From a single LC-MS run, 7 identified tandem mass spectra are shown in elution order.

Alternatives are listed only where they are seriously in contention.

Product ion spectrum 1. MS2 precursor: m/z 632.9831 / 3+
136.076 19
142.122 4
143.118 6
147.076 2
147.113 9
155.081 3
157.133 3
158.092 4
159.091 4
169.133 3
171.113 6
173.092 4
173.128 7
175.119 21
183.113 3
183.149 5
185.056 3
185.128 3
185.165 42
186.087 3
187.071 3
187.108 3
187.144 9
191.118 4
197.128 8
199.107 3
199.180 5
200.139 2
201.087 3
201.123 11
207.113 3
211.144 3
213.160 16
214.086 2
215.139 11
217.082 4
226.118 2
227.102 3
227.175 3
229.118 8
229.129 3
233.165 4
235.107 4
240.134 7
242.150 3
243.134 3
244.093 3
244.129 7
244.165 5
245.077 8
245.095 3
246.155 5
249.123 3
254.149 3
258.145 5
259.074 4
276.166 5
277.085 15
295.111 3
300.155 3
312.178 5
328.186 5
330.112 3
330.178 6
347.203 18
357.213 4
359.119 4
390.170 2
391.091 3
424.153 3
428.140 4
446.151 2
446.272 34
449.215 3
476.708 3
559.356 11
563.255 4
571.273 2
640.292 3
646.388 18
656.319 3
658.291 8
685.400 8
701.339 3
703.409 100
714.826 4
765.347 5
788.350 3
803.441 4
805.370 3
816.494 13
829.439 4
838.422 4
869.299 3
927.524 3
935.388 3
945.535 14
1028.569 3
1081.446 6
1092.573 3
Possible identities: {"LVDENSFM(ox)EIGSLVTAR": "almost certain, 99%"}
Elemental formula: C81H133N21O29S | Error: -1.3 ppm | Bonds covered: 13 of 16
Assignments: 703.41 -> y7 | 185.17 -> a2 | 446.27 -> y4 | 175.12 -> y1 | 646.39 -> y6 | 347.20 -> y3 | 213.16 -> b2 | 277.09 -> M(ox)E internal | 945.54 -> y9 | 816.49 -> y8 | 201.12 -> SL internal | 215.14 -> EI-CO internal | 559.36 -> y5 | 685.40 -> y7-H2O | 245.08 -> DE internal | 240.13 -> IGS-H2O internal | 173.13 -> SL-CO internal | 330.18 -> y3-NH3 | 171.11 -> IG internal | 1081.45 -> b9 | 143.12 -> IG-CO internal | 328.19 -> b3 | 246.16 -> y2 | 258.15 -> IGS internal | 357.21 -> GSLV internal | 359.12 -> DEN internal | 235.11 -> SF internal | 158.09 -> y1-NH3 | 259.07 -> M(ox)E-H2O internal | 173.09 -> TA internal | 217.08 -> DE-CO internal | 300.16 -> EIG internal | 155.08 -> TA-H2O internal | 229.13 -> y2-NH3 | 424.15 -> FM(ox)E internal | 1028.57 -> y10-CH4SO | 183.11 -> SL-H2O internal | 788.35 -> b7-NH3 | 927.52 -> y9-H2O | 207.11 -> SF-CO internal | 1092.57 -> y10 | 805.37 -> b7 | 935.39 -> b8-NH3 | 640.29 -> b6-H2O | 295.11 -> FM(ox) internal | 244.09 -> EN internal | 243.13 -> EI internal | 390.17 -> M(ox)EI internal | 571.27 -> b5 | 446.15 -> DENS internal

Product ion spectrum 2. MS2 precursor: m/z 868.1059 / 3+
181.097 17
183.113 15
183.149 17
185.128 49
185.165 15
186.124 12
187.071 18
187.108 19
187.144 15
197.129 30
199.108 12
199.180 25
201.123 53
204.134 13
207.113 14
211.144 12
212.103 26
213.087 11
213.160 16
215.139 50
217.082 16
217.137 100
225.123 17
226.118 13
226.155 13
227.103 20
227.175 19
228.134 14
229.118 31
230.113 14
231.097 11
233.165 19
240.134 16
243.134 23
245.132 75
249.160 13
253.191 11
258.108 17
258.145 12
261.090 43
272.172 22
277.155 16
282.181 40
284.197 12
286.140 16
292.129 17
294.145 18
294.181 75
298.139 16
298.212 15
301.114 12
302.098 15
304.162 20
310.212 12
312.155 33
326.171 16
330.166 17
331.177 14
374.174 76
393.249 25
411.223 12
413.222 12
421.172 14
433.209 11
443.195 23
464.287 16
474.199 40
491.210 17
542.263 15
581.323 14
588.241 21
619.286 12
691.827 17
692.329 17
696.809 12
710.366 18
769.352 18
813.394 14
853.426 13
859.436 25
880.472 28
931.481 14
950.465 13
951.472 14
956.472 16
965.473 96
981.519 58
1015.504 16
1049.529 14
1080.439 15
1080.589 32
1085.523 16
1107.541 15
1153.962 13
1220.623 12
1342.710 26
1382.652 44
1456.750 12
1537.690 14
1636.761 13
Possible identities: {"LMELSVPGGFDNPKFEETFAVFK": "highly likely, 90%"}
Elemental formula: C122H180N26O35S | Error: +5.1 ppm | Bonds covered: 8 of 22
Assignments: 217.14 -> a2 | 965.47 -> y17 2+ | 374.17 -> b3 | 294.18 -> y2 | 245.13 -> b2 | 474.20 -> FDNP internal | 312.16 -> ELS-H2O internal | 197.13 -> y3 2+ | 1342.71 -> y11 | 212.10 -> PGG internal | 393.25 -> y3 | 588.24 -> PGGFDN internal | 330.17 -> ELS internal | 956.47 -> y17-H2O 2+ | 277.16 -> y2-NH3 | 464.29 -> y4 | 1456.75 -> y12

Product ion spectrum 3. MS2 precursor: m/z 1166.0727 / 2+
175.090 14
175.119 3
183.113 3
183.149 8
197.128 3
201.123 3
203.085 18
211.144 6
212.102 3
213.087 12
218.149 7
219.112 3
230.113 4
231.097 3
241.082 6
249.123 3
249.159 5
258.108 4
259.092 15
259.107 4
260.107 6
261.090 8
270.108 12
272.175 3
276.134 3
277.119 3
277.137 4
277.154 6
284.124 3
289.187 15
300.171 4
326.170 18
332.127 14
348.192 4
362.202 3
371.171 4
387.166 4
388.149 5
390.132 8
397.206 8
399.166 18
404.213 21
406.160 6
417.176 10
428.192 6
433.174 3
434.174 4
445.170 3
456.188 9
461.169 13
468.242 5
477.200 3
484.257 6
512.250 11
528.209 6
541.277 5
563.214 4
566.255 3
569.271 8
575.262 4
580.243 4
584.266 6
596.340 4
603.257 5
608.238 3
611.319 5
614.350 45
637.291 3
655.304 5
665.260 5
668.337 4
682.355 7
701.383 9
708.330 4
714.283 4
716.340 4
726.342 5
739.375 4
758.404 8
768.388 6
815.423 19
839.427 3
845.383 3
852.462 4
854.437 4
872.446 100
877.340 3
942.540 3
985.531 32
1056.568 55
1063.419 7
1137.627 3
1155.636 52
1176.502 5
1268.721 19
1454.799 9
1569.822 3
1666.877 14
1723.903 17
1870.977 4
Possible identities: {"AMEEFGPDWIVAIGGGSPIDAAK": "almost certain, 99%"}
Elemental formula: C105H159N25O33S | Error: +2.4 ppm | Bonds covered: 19 of 22 | Taxon: Roseburia intestinalis
Assignments: 872.45 -> y10 | 1056.57 -> y12 | 1155.64 -> y13 | 614.35 -> y6 | 985.53 -> y11 | 404.21 -> y4 | 1268.72 -> y14 | 815.42 -> y9 | 399.17 -> PDW internal | 326.17 -> PID internal | 203.09 -> b2 | 1723.90 -> y18 | 289.19 -> y3 | 259.09 -> EE internal | 1666.88 -> y17 | 332.13 -> b3 | 175.09 -> a2 | 461.17 -> b4 | 213.09 -> PD internal | 270.11 -> GPD internal | 512.25 -> PDWI internal | 417.18 -> FGPD internal | 701.38 -> y7 | 1454.80 -> y15 | 456.19 -> GPDW internal | 261.09 -> ME internal | 758.40 -> y8 | 183.15 -> PI-CO internal | 390.13 -> MEE internal | 397.21 -> PIDA internal | 682.36 -> PDWIVA internal | 1063.42 -> b9 | 218.15 -> y2 | 241.08 -> EE-H2O internal | 406.16 -> EEF internal | 211.14 -> PI internal | 468.24 -> PIDAA internal | 665.26 -> b6 | 1176.50 -> b10 | 388.15 -> EEF-H2O internal | 611.32 -> PDWIV internal | 580.24 -> a5 | 258.11 -> DAA internal | 1870.98 -> y19 | 259.11 -> EF-H2O internal | 854.44 -> y10-H2O | 596.34 -> y6-H2O | 300.17 -> WI internal | 277.12 -> EF internal | 433.17 -> a4 | 272.18 -> WI-CO internal | 877.34 -> b8 | 1569.82 -> y16 | 249.12 -> EF-CO internal | 608.24 -> b5 | 1137.63 -> y13-H2O | 231.10 -> EE-CO internal | 201.12 -> y2-NH3

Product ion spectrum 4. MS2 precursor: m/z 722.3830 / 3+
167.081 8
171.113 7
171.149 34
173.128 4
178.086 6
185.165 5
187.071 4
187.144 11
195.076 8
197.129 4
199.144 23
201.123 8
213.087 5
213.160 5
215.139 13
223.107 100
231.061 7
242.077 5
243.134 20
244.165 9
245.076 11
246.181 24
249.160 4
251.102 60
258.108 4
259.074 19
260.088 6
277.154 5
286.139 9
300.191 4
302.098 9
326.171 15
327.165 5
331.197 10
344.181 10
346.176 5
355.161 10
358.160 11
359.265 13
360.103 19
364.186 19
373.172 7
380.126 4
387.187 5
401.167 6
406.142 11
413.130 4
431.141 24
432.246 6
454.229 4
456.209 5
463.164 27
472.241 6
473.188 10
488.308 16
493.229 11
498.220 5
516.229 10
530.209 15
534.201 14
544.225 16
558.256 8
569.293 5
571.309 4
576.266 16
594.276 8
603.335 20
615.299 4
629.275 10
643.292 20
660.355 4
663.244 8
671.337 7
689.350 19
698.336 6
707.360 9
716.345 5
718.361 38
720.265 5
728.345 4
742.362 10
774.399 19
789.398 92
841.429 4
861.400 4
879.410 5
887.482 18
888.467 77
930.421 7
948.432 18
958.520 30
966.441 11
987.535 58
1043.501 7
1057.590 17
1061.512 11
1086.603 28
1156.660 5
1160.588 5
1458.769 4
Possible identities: {"SYLETIGDSIVVVADDEIVK": "almost certain, 99%"}
Elemental formula: C96H157N21O35 | Error: +5.6 ppm | Bonds covered: 16 of 19 | Taxon: Roseburia intestinalis
Assignments: 223.11 -> a2 | 789.40 -> y7 | 888.47 -> y8 | 251.10 -> b2 | 987.54 -> y9 | 718.36 -> y6 | 171.15 -> VV-CO internal | 1086.60 -> y10 | 431.14 -> ADDE internal | 246.18 -> y2 | 199.14 -> VV internal | 243.13 -> LE internal | 603.34 -> y5 | 689.35 -> b6-H2O | 364.19 -> b3 | 360.10 -> DDE internal | 948.43 -> b9-H2O | 488.31 -> y4 | 576.27 -> b5-H2O | 326.17 -> LET-H2O internal | 215.14 -> TI internal | 359.27 -> y3 | 245.08 -> DE internal | 1061.51 -> b10-H2O | 187.14 -> TI-CO internal | 966.44 -> b9 | 493.23 -> b4 | 358.16 -> DEI internal | 344.18 -> LET internal | 473.19 -> DDEI internal | 302.10 -> ADD internal | 286.14 -> IGD internal | 707.36 -> b6 | 594.28 -> b5 | 201.12 -> SI internal | 171.11 -> IG internal | 373.17 -> IGDS internal | 231.06 -> DD internal | 401.17 -> VADD internal | 260.09 -> GDS internal | 879.41 -> b8 | 1160.59 -> b11-H2O | 277.15 -> YL internal | 346.18 -> b3-H2O | 213.16 -> IV internal | 387.19 -> TIGD internal | 242.08 -> GDS-H2O internal | 185.17 -> IV-CO internal | 249.16 -> YL-CO internal | 187.07 -> AD internal | 1458.77 -> y14 | 197.13 -> TI-H2O internal | 173.13 -> SI-CO internal | 300.19 -> SIV internal | 861.40 -> b8-H2O

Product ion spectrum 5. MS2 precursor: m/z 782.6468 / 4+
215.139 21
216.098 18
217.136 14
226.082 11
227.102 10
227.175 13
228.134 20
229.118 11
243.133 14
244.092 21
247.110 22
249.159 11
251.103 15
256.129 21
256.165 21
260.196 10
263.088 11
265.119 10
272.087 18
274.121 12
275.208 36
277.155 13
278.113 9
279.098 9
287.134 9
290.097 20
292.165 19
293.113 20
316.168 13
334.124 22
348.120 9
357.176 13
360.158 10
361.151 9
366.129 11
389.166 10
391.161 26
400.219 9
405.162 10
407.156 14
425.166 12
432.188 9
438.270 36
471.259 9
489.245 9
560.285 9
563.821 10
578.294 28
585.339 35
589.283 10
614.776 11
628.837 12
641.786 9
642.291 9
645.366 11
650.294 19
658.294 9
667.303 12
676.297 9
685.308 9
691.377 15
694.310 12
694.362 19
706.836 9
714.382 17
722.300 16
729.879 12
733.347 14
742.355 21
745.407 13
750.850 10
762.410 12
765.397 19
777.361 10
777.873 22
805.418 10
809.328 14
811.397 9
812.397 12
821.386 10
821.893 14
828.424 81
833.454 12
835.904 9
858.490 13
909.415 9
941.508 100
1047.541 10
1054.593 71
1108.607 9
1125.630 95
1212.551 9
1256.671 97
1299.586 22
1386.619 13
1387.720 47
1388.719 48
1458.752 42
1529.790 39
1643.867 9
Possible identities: {"VSSDYENLKYNTAIAAMMALINEFYKK": "almost certain, 99%"}
Elemental formula: C141H219N33O43S2 | Error: +5.6 ppm | Bonds covered: 13 of 26 | Taxon: Roseburia intestinalis
Assignments: 941.51 -> y7 | 1256.67 -> y10 | 1125.63 -> y9 | 828.42 -> y6 | 1054.59 -> y8 | 1388.72 -> y11 isotope | 1387.72 -> y11 | 1458.75 -> y12 | 1529.79 -> y13 | 438.27 -> y3 | 275.21 -> y2 | 585.34 -> y4 | 391.16 -> NEF internal | 334.12 -> AMM internal | 244.09 -> EN internal | 256.13 -> b3-H2O | 256.17 -> AIA internal | 293.11 -> YE internal | 290.10 -> SSD internal | 228.13 -> NL internal | 292.17 -> KY internal | 765.40 -> y13 2+ | 694.36 -> y11 2+ | 216.10 -> NT internal | 272.09 -> SSD-H2O internal | 714.38 -> y5 | 251.10 -> DY-CO internal | 407.16 -> YEN internal | 316.17 -> MAL internal | 357.18 -> ENL internal | 227.18 -> LI internal | 729.88 -> y12 2+ | 628.84 -> y10 2+ | 274.12 -> AAM internal | 366.13 -> SDY internal | 263.09 -> MM internal | 226.08 -> EN-H2O internal | 265.12 -> YE-CO internal | 389.17 -> b4 | 405.16 -> AAMM internal | 287.13 -> NTA internal | 400.22 -> NTAI internal | 471.26 -> y7 2+ | 1108.61 -> y9-NH3 | 348.12 -> SDY-H2O internal | 811.40 -> y6-NH3 | 278.11 -> YN internal | 279.10 -> DY internal

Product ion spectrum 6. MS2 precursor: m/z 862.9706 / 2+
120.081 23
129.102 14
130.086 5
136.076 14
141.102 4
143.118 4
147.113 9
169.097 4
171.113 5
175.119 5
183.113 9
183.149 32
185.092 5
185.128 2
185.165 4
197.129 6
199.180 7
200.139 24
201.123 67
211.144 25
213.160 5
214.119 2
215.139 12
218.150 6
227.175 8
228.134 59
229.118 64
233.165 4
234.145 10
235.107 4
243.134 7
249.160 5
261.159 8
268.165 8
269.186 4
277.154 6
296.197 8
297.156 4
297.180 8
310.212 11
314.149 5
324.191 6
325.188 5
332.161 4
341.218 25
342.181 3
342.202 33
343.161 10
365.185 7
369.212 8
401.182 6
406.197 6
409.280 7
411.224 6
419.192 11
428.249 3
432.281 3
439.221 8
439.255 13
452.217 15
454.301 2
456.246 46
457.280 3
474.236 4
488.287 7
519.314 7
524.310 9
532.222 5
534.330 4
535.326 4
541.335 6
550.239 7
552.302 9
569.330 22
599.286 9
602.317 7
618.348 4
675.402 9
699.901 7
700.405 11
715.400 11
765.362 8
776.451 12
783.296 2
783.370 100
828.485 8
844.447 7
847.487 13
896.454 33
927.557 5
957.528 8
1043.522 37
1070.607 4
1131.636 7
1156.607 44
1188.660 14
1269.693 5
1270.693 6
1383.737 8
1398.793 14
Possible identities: {"DIINILFLPSFSMSK": "almost certain, 99%"}
Elemental formula: C81H129N17O22S | Error: +2.8 ppm | Bonds covered: 12 of 14
Assignments: 783.37 -> y7 | 201.12 -> a2 | 229.12 -> b2 | 228.13 -> IN internal | 456.25 -> b4 | 1156.61 -> y10 | 1043.52 -> y9 | 342.20 -> b3 | 896.45 -> y8 | 183.15 -> LP-CO internal | 211.14 -> LP internal | 341.22 -> IIN internal | 200.14 -> IN-CO internal | 120.08 -> imm F | 569.33 -> b5 | 452.22 -> y4 | 129.10 -> y1-H2O | 419.19 -> PSFS internal | 234.15 -> y2 | 147.11 -> y1 | 599.29 -> y5 | 552.30 -> b5-NH3 | 261.16 -> LF internal | 227.18 -> II internal | 765.36 -> y7-H2O | 1383.74 -> y12 | 439.22 -> b4-NH3 | 365.19 -> y3 | 199.18 -> II-CO internal | 488.29 -> NILF internal | 1270.69 -> y11 isotope | 324.19 -> b3-H2O | 541.34 -> a5 | 314.15 -> PSF-H2O internal | 1269.69 -> y11 | 130.09 -> y1-NH3 | 185.09 -> PS internal | 332.16 -> PSF internal | 233.17 -> LF-CO internal | 235.11 -> SF internal | 428.25 -> a4 | 454.30 -> IINI internal

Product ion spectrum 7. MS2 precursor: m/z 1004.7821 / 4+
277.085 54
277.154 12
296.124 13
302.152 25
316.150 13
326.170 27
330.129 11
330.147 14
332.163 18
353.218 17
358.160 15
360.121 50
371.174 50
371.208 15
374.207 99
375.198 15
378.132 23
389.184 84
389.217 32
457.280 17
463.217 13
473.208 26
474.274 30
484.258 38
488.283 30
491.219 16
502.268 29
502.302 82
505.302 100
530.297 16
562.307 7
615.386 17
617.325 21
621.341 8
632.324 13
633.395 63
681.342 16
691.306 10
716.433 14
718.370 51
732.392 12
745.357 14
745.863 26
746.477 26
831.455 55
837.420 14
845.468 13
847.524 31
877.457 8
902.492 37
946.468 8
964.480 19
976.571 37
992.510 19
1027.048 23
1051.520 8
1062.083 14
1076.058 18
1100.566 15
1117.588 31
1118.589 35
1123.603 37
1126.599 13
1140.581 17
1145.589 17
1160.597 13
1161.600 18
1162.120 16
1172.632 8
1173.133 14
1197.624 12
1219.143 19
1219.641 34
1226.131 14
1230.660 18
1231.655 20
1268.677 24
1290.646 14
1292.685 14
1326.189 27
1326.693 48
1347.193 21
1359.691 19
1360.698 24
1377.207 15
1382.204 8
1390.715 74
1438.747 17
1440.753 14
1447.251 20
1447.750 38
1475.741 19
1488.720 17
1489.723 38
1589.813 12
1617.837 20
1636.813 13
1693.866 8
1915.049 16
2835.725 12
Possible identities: {"SIMGIFSLDLSKPIDLAIHAEANVDEIM(ox)ETLKPYLI": "almost certain, 99%"}
Elemental formula: C182H295N41O56S2 | Error: +1.4 ppm | Bonds covered: 20 of 35 | Taxon: Roseburia intestinalis
Assignments: 505.30 -> y4 | 374.21 -> PYL internal | 389.18 -> b4 | 502.30 -> LKPY internal | 1390.72 -> b26 2+ | 633.40 -> y5 | 277.09 -> M(ox)E internal | 371.17 -> b4-H2O | 360.12 -> M(ox)ET-H2O internal | 1326.69 -> b25 2+ isotope | 1447.75 -> b27 2+ isotope | 484.26 -> b5-H2O | 1123.60 -> y9 | 976.57 -> y8 | 1219.64 -> b23 2+ isotope | 389.22 -> KPY internal | 847.52 -> y7 | 1117.59 -> b21-H2O 2+ | 474.27 -> a5 | 502.27 -> b5 | 326.17 -> PID internal | 1326.19 -> b25 2+ | 746.48 -> y6 | 302.15 -> IMG internal | 1268.68 -> b24 2+ | 378.13 -> M(ox)ET internal | 1617.84 -> b15 | 1447.25 -> b27 2+ | 964.48 -> b9 | 1219.14 -> b23 2+ | 332.16 -> b3 | 1438.75 -> b27-NH3 2+ | 491.22 -> IM(ox)ET internal | 1915.05 -> b18 | 1162.12 -> b22 2+ | 358.16 -> DEI internal | 1292.69 -> b12 | 1062.08 -> b20 2+ | 316.15 -> SLD internal | 463.22 -> FSLD internal | 1126.60 -> b21 2+ | 277.15 -> YL internal | 1051.52 -> y18 2+ | 946.47 -> b9-H2O | 1382.20 -> b26-NH3 2+ | 1693.87 -> y14 | 562.31 -> y9 2+

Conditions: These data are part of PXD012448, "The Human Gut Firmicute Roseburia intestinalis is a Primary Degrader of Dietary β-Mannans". This one is from Roseburia intestinalis L1-82. The study asks how the gut Firmicute Roseburia intestinalis degrades dietary β-mannans. Cultures grown on YCFA with glucose or acetylated galactoglucomannan (AcGGM) as sole carbon source were compared by label-free proteomics of gel-fractionated proteins. Sample details: strain: L1-82; genome: PRJNA30005; medium: YCFA with 0.5% glucose; time: mid-exponential phase. Proteins were cut into peptides with trypsin. MS/MS on Q Exactive, fragmentation by HCD.